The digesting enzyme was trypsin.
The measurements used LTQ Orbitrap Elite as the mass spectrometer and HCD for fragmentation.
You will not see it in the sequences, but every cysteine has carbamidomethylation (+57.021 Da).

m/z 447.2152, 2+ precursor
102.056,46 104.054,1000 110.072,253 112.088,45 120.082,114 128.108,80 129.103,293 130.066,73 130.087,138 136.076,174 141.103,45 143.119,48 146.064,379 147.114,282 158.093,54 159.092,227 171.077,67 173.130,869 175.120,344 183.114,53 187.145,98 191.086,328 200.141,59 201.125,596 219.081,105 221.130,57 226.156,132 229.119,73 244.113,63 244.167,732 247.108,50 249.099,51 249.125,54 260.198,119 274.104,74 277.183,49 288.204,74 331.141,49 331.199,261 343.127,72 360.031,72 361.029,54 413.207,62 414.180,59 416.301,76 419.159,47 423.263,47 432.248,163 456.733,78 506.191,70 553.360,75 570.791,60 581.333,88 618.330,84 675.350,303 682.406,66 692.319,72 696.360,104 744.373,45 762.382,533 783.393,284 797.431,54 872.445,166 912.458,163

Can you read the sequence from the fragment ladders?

The precursor, m/z 447.2152 with charge state 2+, has neutral mass 892.416 Da.

Here is the y series, read from the C-terminus and starting from water plus a proton (19.018):
y1 147.114: +128.096 = K
y2 244.167: +97.053 = P
y3 331.199: +87.032 = S
y4 432.248: +101.049 = T
y5 618.330: +186.082 = W
y6 675.350: +57.020 = G
y7 762.382: +87.032 = S
From the final y ion to the whole peptide (MH+): 131.04 = M

So the match is MSGWTSPK, and its mass works out to 892.411 Da.

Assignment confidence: very high, 99%
Peak labels:
104.054 → Imm-M
129.103 → y1-H2O
130.087 → y1-NH3
147.114 → y1
159.092 → Imm-W
191.086 → a2
219.081 → b2
226.156 → y2-H2O
244.167 → y2
331.141 → internal SGW
331.199 → y3
432.248 → y4
618.330 → y5
675.350 → y6
744.373 → y7-H2O
762.382 → y7